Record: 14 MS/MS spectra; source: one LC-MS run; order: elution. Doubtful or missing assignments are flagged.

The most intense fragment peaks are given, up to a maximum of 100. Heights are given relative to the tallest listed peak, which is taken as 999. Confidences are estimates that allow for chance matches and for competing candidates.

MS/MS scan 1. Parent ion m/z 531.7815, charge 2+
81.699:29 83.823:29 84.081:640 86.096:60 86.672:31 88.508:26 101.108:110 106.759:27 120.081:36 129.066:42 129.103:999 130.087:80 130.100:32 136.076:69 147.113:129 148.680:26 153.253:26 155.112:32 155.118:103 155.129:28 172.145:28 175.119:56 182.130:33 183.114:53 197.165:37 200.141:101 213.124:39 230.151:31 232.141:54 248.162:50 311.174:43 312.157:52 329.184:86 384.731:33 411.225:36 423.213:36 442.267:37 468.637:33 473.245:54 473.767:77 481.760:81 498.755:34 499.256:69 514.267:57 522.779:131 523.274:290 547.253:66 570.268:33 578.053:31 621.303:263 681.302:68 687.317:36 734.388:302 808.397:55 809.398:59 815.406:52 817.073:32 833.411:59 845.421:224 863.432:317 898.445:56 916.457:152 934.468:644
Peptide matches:
1. KAEIGH[+15.9949]YTK: 75%
Ions assigned: 84.081 imm(K-NH3), 86.096 imm(L/I), 101.108 a1, 129.103 y1-H2O, 130.087 y1-NH3, 136.076 imm(Y), 147.113 y1, 172.145 a2, 182.130 b2-H2O, 183.114 b2-NH3, 200.141 b2, 213.124 b4-NH3^2, 230.151 y2-H2O, 248.162 y2, 311.174 b3-H2O, 312.157 b3-NH3, 329.184 b3, 411.225 y3, 423.213 y7-H2O^2, 442.267 b4, 522.779 parent-H2O^2, 523.274 parent-NH3^2, 547.253 y4-NH3, 621.303 y5, 734.388 y6, 815.406 b7, 845.421 y7-H2O, 863.432 y7, 898.445 b8-H2O, 916.457 b8, 934.468 y8

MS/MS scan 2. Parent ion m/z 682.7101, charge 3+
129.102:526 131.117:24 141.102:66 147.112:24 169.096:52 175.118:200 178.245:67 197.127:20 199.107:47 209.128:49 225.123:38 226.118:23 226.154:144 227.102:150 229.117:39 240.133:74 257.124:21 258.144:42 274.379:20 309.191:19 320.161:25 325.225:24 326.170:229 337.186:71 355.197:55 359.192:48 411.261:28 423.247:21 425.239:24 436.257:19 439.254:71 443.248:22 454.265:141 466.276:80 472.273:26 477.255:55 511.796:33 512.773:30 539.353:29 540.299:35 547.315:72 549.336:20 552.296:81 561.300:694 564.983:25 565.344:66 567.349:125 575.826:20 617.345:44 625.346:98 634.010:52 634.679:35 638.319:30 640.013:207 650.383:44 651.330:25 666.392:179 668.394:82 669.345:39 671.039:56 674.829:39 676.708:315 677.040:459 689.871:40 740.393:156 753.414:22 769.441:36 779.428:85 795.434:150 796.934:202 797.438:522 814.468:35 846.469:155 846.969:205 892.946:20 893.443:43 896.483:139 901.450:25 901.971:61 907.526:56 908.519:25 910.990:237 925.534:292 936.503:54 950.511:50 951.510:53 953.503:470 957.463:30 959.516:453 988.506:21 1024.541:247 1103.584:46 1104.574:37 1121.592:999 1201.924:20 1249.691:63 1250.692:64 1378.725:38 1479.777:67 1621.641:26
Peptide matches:
1. KPEVITEKPAGTETVYKR: 99%
Order not shown by the fragments: Y16-K17
Ions assigned: 169.096 b3-H2O^2, 175.118 y1, 199.107 internal PE-CO, 209.128 b2-NH3, 226.118 internal PAG, 226.154 b2, 227.102 internal PE, 229.117 internal EV, 240.133 internal EK-H2O, 258.144 internal EK, 326.170 internal PEV, 337.186 b3-H2O, 355.197 b3, 359.192 internal TEK, 436.257 b4-H2O, 439.254 internal PEVI, 443.248 internal EVIT, 454.265 b4, 466.276 y3, 472.273 internal ITEK, 477.255 y8^2, 511.796 b9^2, 512.773 y9^2, 539.353 a5, 540.299 internal PEVIT, 547.315 b10^2, 549.336 b5-H2O, 552.296 y10-H2O^2, 561.300 y10^2, 565.344 y4, 567.349 b5, 575.826 b11^2, 617.345 b12-H2O^2, 625.346 y11^2, 640.013 y17^3, 650.383 b6-H2O, 666.392 y5, 668.394 b6, 669.345 internal PEVITE, 676.708 parent-H2O^3, 677.040 parent-NH3^3, 689.871 y12^2, 740.393 y13^2, 769.441 a7, 779.428 b7-H2O, 795.434 y6, 796.934 y14^2, 797.438 b7, 846.469 y15^2, 846.969 y15^2 M+1, 896.483 y7, 907.526 b8-H2O, 910.990 y16^2, 925.534 b8, 936.503 b17^2, 950.511 y17-H2O^2, 953.503 y8, 959.516 y17^2, 1024.541 y9, 1103.584 y10-H2O, 1104.574 y10-NH3, 1121.592 y10, 1249.691 y11, 1250.692 y11 M+1, 1378.725 y12, 1479.777 y13

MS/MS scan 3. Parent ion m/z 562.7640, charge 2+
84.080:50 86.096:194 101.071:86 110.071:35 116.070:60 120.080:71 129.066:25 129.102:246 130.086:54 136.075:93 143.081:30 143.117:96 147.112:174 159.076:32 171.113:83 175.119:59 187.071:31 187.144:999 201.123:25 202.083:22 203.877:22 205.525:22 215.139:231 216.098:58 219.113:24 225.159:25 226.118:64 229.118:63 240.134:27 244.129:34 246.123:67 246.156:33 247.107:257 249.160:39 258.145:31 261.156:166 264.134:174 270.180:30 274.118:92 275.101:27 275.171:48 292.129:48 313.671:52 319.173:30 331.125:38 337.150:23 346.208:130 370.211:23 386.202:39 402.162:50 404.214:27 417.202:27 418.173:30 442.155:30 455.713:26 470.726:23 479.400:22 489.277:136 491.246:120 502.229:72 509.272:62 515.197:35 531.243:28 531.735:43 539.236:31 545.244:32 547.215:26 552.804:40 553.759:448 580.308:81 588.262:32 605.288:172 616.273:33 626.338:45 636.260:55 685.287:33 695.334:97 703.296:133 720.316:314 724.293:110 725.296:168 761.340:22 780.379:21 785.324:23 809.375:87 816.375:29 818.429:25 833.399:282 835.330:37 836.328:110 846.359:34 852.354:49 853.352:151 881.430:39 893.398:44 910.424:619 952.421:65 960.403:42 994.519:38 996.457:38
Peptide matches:
1. QYLDNSE[+14.0157]NK: 90%
Order not shown by the fragments: none
Ions assigned: 84.080 imm(K-NH3), 86.096 imm(L/I), 101.071 a1, 129.102 y1-H2O, 130.086 y1-NH3, 136.075 imm(Y), 147.112 y1, 244.129 y2-NH3, 246.123 y4^2, 261.156 y2, 264.134 a2, 274.118 b2-H2O, 275.101 b2-NH3, 292.129 b2, 386.202 y3-H2O, 404.214 y3, 417.202 y7^2, 491.246 y4, 502.229 b4-H2O, 553.759 parent-H2O^2, 588.262 y5-NH3, 605.288 y5, 616.273 b5-H2O, 720.316 y6, 816.375 y7-NH3, 833.399 y7, 846.359 b7-H2O, 960.403 b8-H2O, 996.457 y8

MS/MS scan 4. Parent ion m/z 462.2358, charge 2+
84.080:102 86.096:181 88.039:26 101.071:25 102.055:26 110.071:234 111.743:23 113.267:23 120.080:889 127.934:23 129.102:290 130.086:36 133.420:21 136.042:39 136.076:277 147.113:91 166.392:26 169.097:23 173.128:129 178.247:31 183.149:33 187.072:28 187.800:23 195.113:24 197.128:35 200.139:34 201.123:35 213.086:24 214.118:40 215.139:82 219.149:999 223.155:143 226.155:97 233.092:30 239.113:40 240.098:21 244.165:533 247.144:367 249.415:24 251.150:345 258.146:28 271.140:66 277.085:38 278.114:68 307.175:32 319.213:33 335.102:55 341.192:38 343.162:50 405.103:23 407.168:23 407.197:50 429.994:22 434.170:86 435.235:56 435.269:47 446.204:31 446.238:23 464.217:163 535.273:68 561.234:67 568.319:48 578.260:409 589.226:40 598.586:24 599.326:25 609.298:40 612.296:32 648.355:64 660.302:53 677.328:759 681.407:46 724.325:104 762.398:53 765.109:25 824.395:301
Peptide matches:
1. VFVNGM[+31.9898]PK: 90%
Order not shown by the fragments: none
Ions assigned: 84.080 imm(K-NH3), 120.080 imm(F), 129.102 y1-H2O, 130.086 y1-NH3, 147.113 y1, 214.118 internal VN, 219.149 a2, 226.155 y2-H2O, 244.165 y2, 247.144 b2, 271.140 internal VNG, 335.102 internal NGM[+31.9898], 407.197 y3, 434.170 internal VNGM[+31.9898], 446.204 y4-H2O, 464.217 y4, 561.234 y5-NH3, 578.260 y5, 660.302 y6-NH3, 677.328 y6, 824.395 y7

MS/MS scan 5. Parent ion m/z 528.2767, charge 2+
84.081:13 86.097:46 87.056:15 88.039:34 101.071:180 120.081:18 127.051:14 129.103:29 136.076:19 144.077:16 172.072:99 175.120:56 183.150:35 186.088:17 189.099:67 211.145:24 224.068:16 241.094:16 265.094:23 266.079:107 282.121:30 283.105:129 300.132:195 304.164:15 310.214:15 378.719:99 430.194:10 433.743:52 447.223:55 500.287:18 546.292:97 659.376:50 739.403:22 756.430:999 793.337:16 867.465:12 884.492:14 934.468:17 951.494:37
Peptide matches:
1. NGQPIVE[+14.0157]ER: 85%
Order not shown by the fragments: N1-G2
Ions assigned: 86.097 imm(L/I), 87.056 a1, 101.071 imm(Q), 144.077 a2, 172.072 b2, 175.120 y1, 183.150 internal PI-CO, 186.088 internal GQ, 211.145 internal PI, 282.121 b3-H2O, 283.105 b3-NH3, 300.132 b3, 304.164 y2, 310.214 internal PIV, 378.719 y6^2, 430.194 y3-NH3, 433.743 y7-H2O^2, 447.223 y3, 546.292 y4, 659.376 y5, 739.403 y6-NH3, 756.430 y6, 867.465 y7-NH3, 884.492 y7

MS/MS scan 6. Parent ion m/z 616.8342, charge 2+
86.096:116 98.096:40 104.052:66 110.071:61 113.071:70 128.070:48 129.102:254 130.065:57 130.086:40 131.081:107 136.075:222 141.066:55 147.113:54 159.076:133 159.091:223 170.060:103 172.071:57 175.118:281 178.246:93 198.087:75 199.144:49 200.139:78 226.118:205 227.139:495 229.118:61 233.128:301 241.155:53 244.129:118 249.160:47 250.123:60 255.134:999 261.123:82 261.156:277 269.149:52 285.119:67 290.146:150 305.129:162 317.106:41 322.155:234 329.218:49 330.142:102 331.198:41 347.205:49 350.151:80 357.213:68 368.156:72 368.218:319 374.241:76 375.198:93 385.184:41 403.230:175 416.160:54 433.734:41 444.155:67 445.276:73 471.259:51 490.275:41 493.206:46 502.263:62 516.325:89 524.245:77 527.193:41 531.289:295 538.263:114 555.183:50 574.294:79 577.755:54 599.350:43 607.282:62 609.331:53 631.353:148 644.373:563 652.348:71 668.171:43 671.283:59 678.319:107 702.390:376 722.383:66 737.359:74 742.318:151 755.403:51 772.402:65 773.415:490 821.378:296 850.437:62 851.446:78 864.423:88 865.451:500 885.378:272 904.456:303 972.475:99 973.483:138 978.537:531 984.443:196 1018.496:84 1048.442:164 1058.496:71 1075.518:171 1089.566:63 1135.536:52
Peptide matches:
1. [+26.0157]-VELYADNVRK: 80%
Ions assigned: 86.096 imm(L/I), 98.096 a1, 129.102 y1-H2O, 130.086 y1-NH3, 136.075 imm(Y), 147.113 y1, 227.139 a2, 255.134 b2, 368.218 b3, 516.325 y4, 631.353 y5, 702.390 y6, 865.451 y7, 978.537 y8, 1089.566 y9-H2O

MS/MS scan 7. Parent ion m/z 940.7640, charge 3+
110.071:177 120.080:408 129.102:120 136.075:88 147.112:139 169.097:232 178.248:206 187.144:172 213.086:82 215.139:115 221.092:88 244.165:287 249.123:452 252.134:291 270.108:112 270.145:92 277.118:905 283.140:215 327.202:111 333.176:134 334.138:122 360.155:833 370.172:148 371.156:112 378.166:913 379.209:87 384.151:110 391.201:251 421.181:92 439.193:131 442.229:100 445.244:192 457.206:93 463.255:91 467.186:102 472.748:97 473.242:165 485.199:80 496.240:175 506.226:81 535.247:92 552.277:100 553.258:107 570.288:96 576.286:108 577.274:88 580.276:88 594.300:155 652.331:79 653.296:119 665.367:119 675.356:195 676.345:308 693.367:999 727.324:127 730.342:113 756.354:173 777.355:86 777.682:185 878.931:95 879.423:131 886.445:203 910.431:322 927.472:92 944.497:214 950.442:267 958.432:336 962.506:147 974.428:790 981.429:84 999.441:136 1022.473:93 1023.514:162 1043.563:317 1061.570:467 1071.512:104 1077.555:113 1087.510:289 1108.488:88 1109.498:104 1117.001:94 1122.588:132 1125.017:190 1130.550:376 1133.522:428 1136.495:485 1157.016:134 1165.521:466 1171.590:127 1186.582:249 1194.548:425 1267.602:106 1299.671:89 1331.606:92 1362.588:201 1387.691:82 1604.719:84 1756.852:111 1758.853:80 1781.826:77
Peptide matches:
1. FETLPGDNTLEGSQHPEW[+15.9949]LFDM[+15.9949]PK: 65%
2. FETLPGDNTLEGSQHP[+15.9949]EWLFDM[+15.9949]PK: 5%
Ions assigned for the first candidate: 110.071 imm(H), 120.080 imm(F), 129.102 y1-H2O, 147.112 y1, 244.165 y2, 249.123 a2, 270.108 internal PGD, 277.118 b2, 327.202 y3-CH4SO, 360.155 b3-H2O, 378.166 b3, 384.151 internal PGDN, 391.201 y3, 442.229 y4-CH4SO, 473.242 b4-H2O, 485.199 internal PGDNT, 506.226 y4, 570.288 b5-H2O, 653.296 y5, 730.342 y11^2, 950.442 y7-H2O, 1108.488 y19-NH3^2, 1117.001 y19^2, 1130.550 y9-CH4SO, 1133.522 y20-CH4SO^2, 1157.016 y20-NH3^2, 1165.521 y20^2, 1194.548 y9, 1267.602 y10-CH4SO, 1331.606 y10

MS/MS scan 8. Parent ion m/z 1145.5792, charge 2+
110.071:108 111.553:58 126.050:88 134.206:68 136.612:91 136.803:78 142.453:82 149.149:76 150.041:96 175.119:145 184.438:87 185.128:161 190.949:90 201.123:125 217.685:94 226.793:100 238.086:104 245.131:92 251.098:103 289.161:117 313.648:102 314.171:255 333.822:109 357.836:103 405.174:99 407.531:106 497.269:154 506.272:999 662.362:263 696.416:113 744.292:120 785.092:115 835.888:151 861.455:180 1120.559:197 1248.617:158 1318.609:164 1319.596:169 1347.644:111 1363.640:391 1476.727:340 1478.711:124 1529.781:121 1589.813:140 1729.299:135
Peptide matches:
1. LAEVSNSIIDQC[+57.0215]VAQGVP[+15.9949]FAR: 70%
Ions assigned: 175.119 y1, 185.128 b2, 201.123 internal SI, 314.171 b3, 506.272 y4, 662.362 y6, 861.455 y8, 1120.559 y10, 1248.617 y11, 1363.640 y12, 1476.727 y13, 1589.813 y14

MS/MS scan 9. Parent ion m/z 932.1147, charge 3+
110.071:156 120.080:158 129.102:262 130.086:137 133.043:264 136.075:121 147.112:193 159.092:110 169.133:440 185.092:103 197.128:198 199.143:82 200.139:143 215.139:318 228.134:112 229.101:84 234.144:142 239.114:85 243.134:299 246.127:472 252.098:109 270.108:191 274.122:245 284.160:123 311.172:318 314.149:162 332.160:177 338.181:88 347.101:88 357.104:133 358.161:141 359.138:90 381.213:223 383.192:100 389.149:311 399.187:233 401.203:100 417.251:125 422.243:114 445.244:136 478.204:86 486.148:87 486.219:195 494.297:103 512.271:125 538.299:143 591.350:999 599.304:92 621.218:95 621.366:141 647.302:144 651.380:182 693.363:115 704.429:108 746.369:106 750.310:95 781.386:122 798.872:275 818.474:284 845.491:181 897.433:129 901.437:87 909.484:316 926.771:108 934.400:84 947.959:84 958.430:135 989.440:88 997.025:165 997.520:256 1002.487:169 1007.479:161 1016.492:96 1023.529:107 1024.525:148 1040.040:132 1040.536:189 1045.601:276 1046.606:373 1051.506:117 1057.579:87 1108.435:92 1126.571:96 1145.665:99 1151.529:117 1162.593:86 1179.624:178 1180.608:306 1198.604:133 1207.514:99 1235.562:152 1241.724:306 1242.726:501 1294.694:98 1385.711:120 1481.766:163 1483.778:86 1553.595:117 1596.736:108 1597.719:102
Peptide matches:
1. [+42.0106]-ASSLYTVHTPVPAGHDYFDEALFSK: 30%
Ions assigned: 110.071 imm(H), 120.080 imm(F), 129.102 y1-H2O, 130.086 y1-NH3, 136.075 imm(Y), 147.112 y1, 234.144 y2, 270.108 b3-H2O, 381.213 y3, 383.192 b4-H2O, 401.203 b4, 494.297 y4, 647.302 b6-H2O, 746.369 b7-H2O, 798.872 y14^2, 901.437 b8, 1002.487 b9, 1007.479 y18-NH3^2, 1180.608 b11-H2O, 1198.604 b11, 1596.736 y14

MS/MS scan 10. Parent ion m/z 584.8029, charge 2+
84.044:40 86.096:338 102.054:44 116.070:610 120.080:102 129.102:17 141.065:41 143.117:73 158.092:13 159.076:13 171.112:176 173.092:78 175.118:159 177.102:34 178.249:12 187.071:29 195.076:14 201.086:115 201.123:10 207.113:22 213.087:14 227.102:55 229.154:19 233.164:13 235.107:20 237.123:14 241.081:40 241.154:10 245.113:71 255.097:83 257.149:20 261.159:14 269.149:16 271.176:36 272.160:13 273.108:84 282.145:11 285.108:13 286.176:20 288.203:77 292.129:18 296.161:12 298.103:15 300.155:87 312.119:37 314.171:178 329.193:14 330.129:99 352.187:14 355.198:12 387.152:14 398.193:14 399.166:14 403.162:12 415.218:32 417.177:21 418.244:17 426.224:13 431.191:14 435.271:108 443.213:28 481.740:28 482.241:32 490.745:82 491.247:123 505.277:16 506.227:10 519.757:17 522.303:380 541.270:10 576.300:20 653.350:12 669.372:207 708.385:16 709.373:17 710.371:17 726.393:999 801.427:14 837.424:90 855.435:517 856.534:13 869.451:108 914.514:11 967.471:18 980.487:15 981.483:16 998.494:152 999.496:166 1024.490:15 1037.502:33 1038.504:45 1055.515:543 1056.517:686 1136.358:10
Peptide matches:
1. LGE[+14.0157]EGFSFLR: 90%
Order not shown by the fragments: none
Ions assigned: 84.044 imm(E-H2O), 86.096 imm(L/I), 102.054 imm(E), 120.080 imm(F), 143.117 a2, 158.092 y1-NH3, 159.076 internal EG-CO, 171.112 b2, 173.092 internal GE[+14.0157]-CO, 175.118 y1, 187.071 internal EG, 201.086 internal GE[+14.0157], 207.113 internal FS-CO, 233.164 internal FL-CO, 235.107 internal FS, 245.113 internal E[+14.0157]E-CO, 255.097 internal E[+14.0157]E-H2O, 261.159 internal FL, 271.176 y2-NH3, 273.108 internal E[+14.0157]E, 286.176 a3, 288.203 y2, 292.129 internal GFS, 296.161 b3-H2O, 312.119 internal GE[+14.0157]E-H2O, 314.171 b3, 330.129 internal GE[+14.0157]E, 387.152 internal GE[+14.0157]EG, 415.218 a4, 418.244 y3-NH3, 435.271 y3, 443.213 b4, 490.745 y8-H2O^2, 505.277 y4-NH3, 522.303 y4, 669.372 y5, 708.385 y6-H2O, 726.393 y6, 837.424 y7-H2O, 855.435 y7, 980.487 y8-H2O, 981.483 y8-H2O M+1, 998.494 y8, 999.496 y8 M+1, 1037.502 y9-H2O, 1055.515 y9, 1056.517 y9 M+1

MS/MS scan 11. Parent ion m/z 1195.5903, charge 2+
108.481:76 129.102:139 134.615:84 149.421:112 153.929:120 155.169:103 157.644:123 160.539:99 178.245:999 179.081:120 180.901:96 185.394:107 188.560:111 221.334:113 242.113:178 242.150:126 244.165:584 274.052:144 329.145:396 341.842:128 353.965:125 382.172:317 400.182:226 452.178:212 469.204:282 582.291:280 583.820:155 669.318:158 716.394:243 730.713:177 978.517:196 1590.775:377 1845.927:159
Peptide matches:
1. [+42.0106]-QASASLSLGTYYQYVSGQSIPK: 40%
Ions assigned: 129.102 y1-H2O, 242.113 b2, 244.165 y2, 329.145 b3, 382.172 b4-H2O, 400.182 b4, 469.204 b5-H2O, 582.291 b6-H2O, 669.318 b7-H2O, 716.394 y7, 978.517 y9, 1590.775 y14

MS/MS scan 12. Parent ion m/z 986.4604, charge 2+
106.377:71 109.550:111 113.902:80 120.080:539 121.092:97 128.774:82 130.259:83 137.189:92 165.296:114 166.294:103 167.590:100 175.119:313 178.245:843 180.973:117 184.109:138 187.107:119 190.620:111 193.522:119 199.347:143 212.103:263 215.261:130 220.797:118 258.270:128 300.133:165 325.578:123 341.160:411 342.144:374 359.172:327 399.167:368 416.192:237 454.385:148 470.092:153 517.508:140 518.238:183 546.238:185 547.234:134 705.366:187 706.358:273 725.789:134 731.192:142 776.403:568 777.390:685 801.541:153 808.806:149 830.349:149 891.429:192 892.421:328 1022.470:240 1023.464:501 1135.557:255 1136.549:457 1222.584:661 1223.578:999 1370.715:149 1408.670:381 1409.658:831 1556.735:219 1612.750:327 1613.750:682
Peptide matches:
1. NPFGFWSIMDAGPYVN[+0.9840]R: 80%
Ions assigned: 120.080 imm(F), 175.119 y1, 184.109 a2, 212.103 b2, 341.160 b3-H2O, 342.144 b3-NH3, 359.172 b3, 399.167 b4-NH3, 416.192 b4, 546.238 b5-NH3, 706.358 y6, 777.390 y7, 892.421 y8, 1023.464 y9, 1136.549 y10, 1223.578 y11, 1409.658 y12, 1556.735 y13, 1613.750 y14

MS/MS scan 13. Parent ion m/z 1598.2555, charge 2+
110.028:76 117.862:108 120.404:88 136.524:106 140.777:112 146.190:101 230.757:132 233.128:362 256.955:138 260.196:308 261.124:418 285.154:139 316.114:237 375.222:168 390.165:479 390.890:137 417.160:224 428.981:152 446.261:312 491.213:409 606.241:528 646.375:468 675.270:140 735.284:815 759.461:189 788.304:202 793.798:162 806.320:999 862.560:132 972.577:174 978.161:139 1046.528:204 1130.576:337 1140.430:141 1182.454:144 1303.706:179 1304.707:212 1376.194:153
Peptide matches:
1. [+26.0157]-YAETDEAMPAPYGNNELTETNVISIADLK: 40%
Ions assigned: 233.128 a2, 260.196 y2, 261.124 b2, 316.114 internal DEA, 375.222 y3, 390.165 b3, 417.160 internal AETD, 446.261 y4, 491.213 b4, 606.241 b5, 646.375 y6, 675.270 internal PYGNNE, 735.284 b6, 759.461 y7, 788.304 b7-H2O, 806.320 b7, 972.577 y9, 1303.706 y12, 1304.707 y12 M+1

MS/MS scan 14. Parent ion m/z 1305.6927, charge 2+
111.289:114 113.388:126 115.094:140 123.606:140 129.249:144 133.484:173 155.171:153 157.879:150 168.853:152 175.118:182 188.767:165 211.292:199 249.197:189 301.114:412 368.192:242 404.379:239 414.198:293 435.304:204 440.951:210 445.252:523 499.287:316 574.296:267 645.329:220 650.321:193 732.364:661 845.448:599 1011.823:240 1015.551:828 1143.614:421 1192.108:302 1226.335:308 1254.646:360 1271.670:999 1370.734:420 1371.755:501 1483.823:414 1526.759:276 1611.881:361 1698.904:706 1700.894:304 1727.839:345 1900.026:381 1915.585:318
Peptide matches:
1. LSGQIGQN[+0.9840]ISQLVQQGIISAEAAQR: 60%
2. LSGQIGQ[+0.9840]NISQLVQQGIISAEAAQR: 25%
Ions assigned for the first candidate: 175.118 y1, 301.114 internal GQN[+0.9840], 368.192 b4-H2O, 414.198 internal IGQN[+0.9840], 445.252 y4, 499.287 b5, 574.296 y5, 645.329 y6, 732.364 y7, 845.448 y8, 1015.551 y10, 1143.614 y11, 1254.646 y12-NH3, 1271.670 y12, 1370.734 y13, 1483.823 y14, 1611.881 y15, 1698.904 y16

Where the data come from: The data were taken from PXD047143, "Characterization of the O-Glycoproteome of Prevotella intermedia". The biological material was derived from Prevotella intermedia ATCC 25611 = DSM 20706. The sample: strain: ATCC 25611. The digesting enzyme was trypsin. Instrument | Orbitrap Fusion Lumos.